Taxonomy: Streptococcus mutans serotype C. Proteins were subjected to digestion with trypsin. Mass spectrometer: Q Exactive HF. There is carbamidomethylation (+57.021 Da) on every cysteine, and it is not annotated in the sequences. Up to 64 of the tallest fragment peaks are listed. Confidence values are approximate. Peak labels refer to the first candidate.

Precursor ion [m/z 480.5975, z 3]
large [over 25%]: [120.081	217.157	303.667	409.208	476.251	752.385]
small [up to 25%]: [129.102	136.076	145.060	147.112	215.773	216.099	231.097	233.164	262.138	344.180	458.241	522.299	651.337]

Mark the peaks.
y1 at 147.112 | y2 at 262.138 | y3 at 409.208 | y4 at 522.299 | y5 at 651.337 | y6 at 752.385 | b2 at 145.060 | b3 at 216.099 | b5 at 476.251 | y1-H2O at 129.102 | b5-H2O at 458.241 | int(TE) at 231.097 | int(LTE) at 344.180 | imm(F) at 120.081

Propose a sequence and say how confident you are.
{"SGALFVLTEIFDK": "very strong, 99%"}